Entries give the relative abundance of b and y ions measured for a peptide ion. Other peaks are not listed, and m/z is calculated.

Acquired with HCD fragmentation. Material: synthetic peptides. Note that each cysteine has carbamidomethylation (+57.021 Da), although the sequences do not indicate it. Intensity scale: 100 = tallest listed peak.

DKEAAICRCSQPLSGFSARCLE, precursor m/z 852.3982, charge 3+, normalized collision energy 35
- 148.06:9 "y1"
- 244.13:35 "b2"
- 261.14:8 "y2"
- 373.17:35 "b3"
- 444.21:14 "b4"
- 515.25:12 "b5"
- 577.28:5 "y4"
- 596.27:5 "b10(2+)"
- 628.33:4 "b6"
- 648.31:11 "y5"
- 660.30:14 "b11(2+)"
- 735.35:29 "y6"
- 765.36:8 "b13(2+)"
- 882.41:14 "y7"
- 884.42:9 "y15(2+)"
- 939.44:42 "y8"
- 964.43:30 "y16(2+)"
- 1020.97:34 "y17(2+)"
- 1026.47:100 "y9"
- 1056.49:41 "y18(2+)"
- 1092.01:72 "y19(2+)"
- 1139.55:23 "y10"
- 1148.03:23 "b20(2+)"
- 1156.53:59 "y20(2+)"
- 1191.52:5 "b10"
- 1236.60:60 "y11"
- 1319.58:13 "b11"

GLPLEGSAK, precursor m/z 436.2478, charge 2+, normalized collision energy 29
- 147.11:2 "y1"
- 171.11:6 "b2"
- 305.18:1 "y3"
- 351.20:100 "y7(2+)"
- 362.20:6 "y4"
- 491.25:22 "y5"
- 604.33:20 "y6"
- 701.38:36 "y7"

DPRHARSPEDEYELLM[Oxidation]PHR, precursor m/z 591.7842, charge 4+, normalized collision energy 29
- 175.12:14 "y1"
- 205.12:14 "y3(2+)"
- 278.64:9 "y4(2+)"
- 312.18:5 "y2"
- 335.18:9 "y5(2+)"
- 349.51:1 "b9(3+)"
- 391.72:7 "y6(2+)"
- 409.23:100 "y3"
- 430.87:4 "b11(3+)"
- 485.22:1 "b12(3+)"
- 523.76:19 "b9(2+)"
- 528.23:6 "b13(3+)"
- 556.27:45 "y4"
- 581.27:6 "b10(2+)"
- 645.79:16 "b11(2+)"
- 669.35:28 "y5"
- 727.33:13 "b12(2+)"
- 782.43:11 "y6"
- 791.85:46 "b13(2+)"
- 848.39:27 "b14(2+)"
- 904.93:6 "b15(2+)"
- 911.48:3 "y7"

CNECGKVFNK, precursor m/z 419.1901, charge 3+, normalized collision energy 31
- 147.11:68 "y1"
- 204.62:2 "y3(2+)"
- 254.15:6 "y4(2+)"
- 261.16:73 "y2"
- 275.08:28 "b2"
- 318.20:9 "y5(2+)"
- 346.71:34 "y6(2+)"
- 404.12:29 "b3"
- 408.22:100 "y3"
- 426.72:51 "y7(2+)"
- 491.24:39 "y8(2+)"
- 507.29:89 "y4"
- 548.27:51 "y9(2+)"
- 564.15:3 "b4"
- 621.18:6 "b5"
- 635.39:3 "y5"
- 692.41:38 "y6"
- 749.27:3 "b6"
- 852.44:25 "y7"

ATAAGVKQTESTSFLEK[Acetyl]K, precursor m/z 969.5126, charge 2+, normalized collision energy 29
- 147.11:10 "y1"
- 244.13:9 "b3"
- 315.17:7 "b4"
- 317.22:100 "y2"
- 372.19:20 "b5"
- 446.26:31 "y3"
- 471.26:24 "b6"
- 559.34:19 "y4"
- 727.41:25 "b8"
- 734.39:17 "y12(2+)"
- 783.92:8 "y13(2+)"
- 793.45:23 "y6"
- 812.43:19 "y14(2+)"
- 828.46:7 "b9"
- 847.95:19 "y15(2+)"
- 883.47:16 "y16(2+)"
- 894.49:9 "y7"
- 981.53:26 "y8"
- 1110.57:9 "y9"
- 1211.62:37 "y10"
- 1339.67:32 "y11"
- 1379.68:8 "b14"
- 1467.77:27 "y12"
- 1621.81:7 "b16"

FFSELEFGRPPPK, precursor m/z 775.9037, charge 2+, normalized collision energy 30
- 147.11:10 "y1"
- 244.17:11 "y2"
- 295.14:51 "b2"
- 341.22:28 "y3"
- 382.18:21 "b3"
- 438.27:92 "y4"
- 464.26:2 "y8(2+)"
- 511.22:19 "b4"
- 520.80:9 "y9(2+)"
- 557.27:3 "b9(2+)"
- 585.32:10 "y10(2+)"
- 594.37:10 "y5"
- 605.80:3 "b10(2+)"
- 624.30:9 "b5"
- 628.84:52 "y11(2+)"
- 651.39:55 "y6"
- 654.32:9 "b11(2+)"
- 702.37:27 "y12(2+)"
- 753.35:9 "b6"
- 798.46:96 "y7"
- 927.50:100 "y8"
- 1040.59:61 "y9"
- 1113.54:85 "b9"
- 1169.63:24 "y10"
- 1210.59:4 "b10"
- 1256.66:85 "y11"

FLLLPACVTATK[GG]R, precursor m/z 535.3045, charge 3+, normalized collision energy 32
- 175.12:7 "y1"
- 261.16:45 "b2"
- 295.17:1 "y4(2+)"
- 345.70:1 "y5(2+)"
- 374.24:26 "b3"
- 417.26:4 "y2"
- 475.25:6 "y7(2+)"
- 487.33:9 "b4"
- 510.77:3 "y8(2+)"
- 518.30:20 "y3"
- 559.29:100 "y9(2+)"
- 584.38:2 "b5"
- 589.34:30 "y4"
- 615.83:21 "y10(2+)"
- 655.42:4 "b6"
- 672.38:4 "y11(2+)"
- 690.39:78 "y5"
- 789.46:29 "y6"
- 815.45:4 "b7"
- 949.49:25 "y7"
- 1020.53:13 "y8"
- 1117.58:19 "y9"

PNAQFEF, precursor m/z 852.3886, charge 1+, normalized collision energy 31
- 212.10:73 "b2"
- 283.14:100 "b3"
- 295.13:9 "y2"
- 411.20:95 "b4"
- 442.20:9 "y3"
- 558.27:22 "b5"
- 687.31:16 "b6"

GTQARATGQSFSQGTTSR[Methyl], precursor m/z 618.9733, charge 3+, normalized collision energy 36
- 159.08:10 "b2"
- 189.13:16 "y1"
- 276.17:9 "y2"
- 287.14:4 "b3"
- 332.17:1 "y6(2+)"
- 358.17:4 "b4"
- 377.21:10 "y3"
- 478.26:18 "y4"
- 479.74:7 "b10(2+)"
- 514.27:10 "b5"
- 535.28:100 "y5"
- 585.31:13 "b6"
- 596.79:1 "b12(2+)"
- 663.34:42 "y6"
- 686.36:15 "b7"
- 743.38:16 "b8"
- 749.37:4 "y14(2+)"
- 750.37:92 "y7"
- 784.89:10 "y15(2+)"
- 833.89:1 "b17(2+)"
- 848.92:12 "y16(2+)"
- 871.44:31 "b9"
- 897.44:19 "y8"
- 958.47:34 "b10"
- 984.47:17 "y9"
- 1105.54:8 "b11"
- 1192.57:3 "b12"

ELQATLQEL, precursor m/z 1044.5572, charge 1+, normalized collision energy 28
- 132.10:7 "y1"
- 243.13:17 "b2"
- 261.14:5 "y2"
- 371.19:100 "b3"
- 389.20:28 "y3"
- 442.23:38 "b4"
- 502.29:12 "y4"
- 543.28:81 "b5"
- 603.33:15 "y5"
- 656.36:46 "b6"
- 674.37:10 "y6"
- 784.42:33 "b7"
- 802.43:9 "y7"
- 913.46:30 "b8"